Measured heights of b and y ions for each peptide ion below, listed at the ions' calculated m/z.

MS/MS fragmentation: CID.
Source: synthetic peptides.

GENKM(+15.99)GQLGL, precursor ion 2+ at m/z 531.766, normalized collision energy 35
187.071,10 (b2)
189.123,30 (y2)
301.114,8 (b3)
302.207,48 (y3)
317.137,2 (b6(2+))
381.166,3 (b7(2+))
381.713,8 (y7(2+))
429.209,84 (b4)
430.266,15 (y4)
437.708,53 (b8(2+))
438.734,100 (y8(2+))
466.219,53 (b9(2+))
487.287,17 (y5)
503.255,7 (y9(2+))
576.245,19 (b5)
633.266,10 (b6)
634.323,42 (y6)
761.325,85 (b7)
762.418,52 (y7)
874.409,71 (b8)
876.461,37 (y8)
931.430,9 (b9)

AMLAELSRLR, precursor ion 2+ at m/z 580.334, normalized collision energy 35
175.119,46 (y1)
203.085,37 (b2)
288.203,28 (y2)
316.169,44 (b3)
322.714,49 (y5(2+))
387.206,28 (b4)
422.754,39 (y7(2+))
436.737,19 (b8(2+))
444.304,68 (y3)
479.296,100 (y8(2+))
493.279,7 (b9(2+))
516.249,37 (b5)
531.336,56 (y4)
544.816,35 (y9(2+))
629.333,21 (b6)
644.420,44 (y5)
716.365,16 (b7)
773.463,32 (y6)
844.500,40 (y7)
872.466,70 (b8)
957.584,40 (y8)
985.550,88 (b9)

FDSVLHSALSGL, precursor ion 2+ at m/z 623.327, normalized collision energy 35
189.123,5 (y2)
263.103,7 (b2)
276.155,24 (y3)
342.687,3 (y7(2+))
350.135,3 (b3)
389.239,12 (y4)
399.229,3 (y8(2+))
429.211,3 (b8(2+))
448.764,1 (y9(2+))
449.203,4 (b4)
460.277,3 (y5)
485.753,7 (b9(2+))
492.280,19 (y10(2+))
529.269,27 (b10(2+))
547.309,8 (y6)
549.793,20 (y11(2+))
557.780,100 (b11(2+))
562.287,8 (b5)
684.367,13 (y7)
699.346,13 (b6)
786.378,9 (b7)
797.452,16 (y8)
857.415,24 (b8)
896.520,4 (y9)
970.499,91 (b9)
983.552,23 (y10)
1057.531,31 (b10)
1098.579,3 (y11)
1114.553,12 (b11)